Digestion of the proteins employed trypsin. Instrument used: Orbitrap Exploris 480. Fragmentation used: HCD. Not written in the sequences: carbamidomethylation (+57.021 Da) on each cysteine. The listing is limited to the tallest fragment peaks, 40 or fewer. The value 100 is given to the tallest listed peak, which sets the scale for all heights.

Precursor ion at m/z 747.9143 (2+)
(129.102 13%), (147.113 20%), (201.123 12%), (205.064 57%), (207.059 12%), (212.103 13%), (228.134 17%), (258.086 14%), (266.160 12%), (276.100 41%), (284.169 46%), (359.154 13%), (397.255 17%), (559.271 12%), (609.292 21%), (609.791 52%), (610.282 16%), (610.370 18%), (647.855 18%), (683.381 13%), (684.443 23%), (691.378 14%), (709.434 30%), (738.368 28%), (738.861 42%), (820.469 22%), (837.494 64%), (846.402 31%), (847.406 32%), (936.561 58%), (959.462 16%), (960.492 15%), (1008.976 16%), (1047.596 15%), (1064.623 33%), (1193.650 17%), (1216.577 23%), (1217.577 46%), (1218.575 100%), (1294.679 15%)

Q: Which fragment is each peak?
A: 129.10 is y1-H2O, 147.11 is y1, 201.12 is b2, 266.16 is y2-H2O, 284.17 is y2, 359.15 is internal TEQ, 397.26 is y3, 559.27 is b5, 610.37 is y5, 647.86 is y11 2+, 691.38 is y12 2+, 709.43 is y6, 820.47 is y7-NH3, 837.49 is y7, 936.56 is y8, 1047.60 is y9-NH3, 1064.62 is y9, 1193.65 is y10

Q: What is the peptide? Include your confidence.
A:
  LSTEQVQVNVIHK 99%

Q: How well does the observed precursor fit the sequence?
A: Calc. m/z 747.9174, error -4.1 ppm.